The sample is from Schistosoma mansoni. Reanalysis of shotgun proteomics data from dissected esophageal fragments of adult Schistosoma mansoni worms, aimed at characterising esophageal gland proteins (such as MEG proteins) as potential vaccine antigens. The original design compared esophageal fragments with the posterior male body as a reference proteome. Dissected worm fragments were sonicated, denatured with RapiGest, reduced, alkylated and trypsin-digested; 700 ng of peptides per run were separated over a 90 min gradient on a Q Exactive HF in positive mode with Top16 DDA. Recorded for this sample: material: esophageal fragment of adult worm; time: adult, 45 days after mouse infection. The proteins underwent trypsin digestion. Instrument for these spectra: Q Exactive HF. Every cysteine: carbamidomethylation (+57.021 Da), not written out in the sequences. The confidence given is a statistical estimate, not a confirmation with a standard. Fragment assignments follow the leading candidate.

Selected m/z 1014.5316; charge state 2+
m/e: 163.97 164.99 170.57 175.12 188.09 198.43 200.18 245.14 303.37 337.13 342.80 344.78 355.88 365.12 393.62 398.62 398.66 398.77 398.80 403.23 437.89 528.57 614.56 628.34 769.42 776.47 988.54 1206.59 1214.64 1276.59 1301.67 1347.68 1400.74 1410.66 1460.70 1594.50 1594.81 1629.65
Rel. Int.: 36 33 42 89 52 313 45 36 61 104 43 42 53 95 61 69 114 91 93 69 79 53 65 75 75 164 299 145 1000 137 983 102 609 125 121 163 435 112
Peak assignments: y1+ = 175.12; y3+ = 403.23; y6+ = 776.47; y8+ = 988.54; y10+ = 1214.64; y11+ = 1301.67; y12+ = 1400.74; b6+ = 628.34; b13-H2O+ = 1347.68
Likeliest peptide: GVTEQLVSPEPDIFIVER
Confidence in the match: probable
Formula: C91H146N22O30
Theoretical neutral mass: 2027.0575 Da
Share of listed intensity explained: 54%
Bonds covered: 7 of 17
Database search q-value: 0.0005
Order taken from the database: G1-L6, P9-E10, P11-D12, I13-I15, V16-E17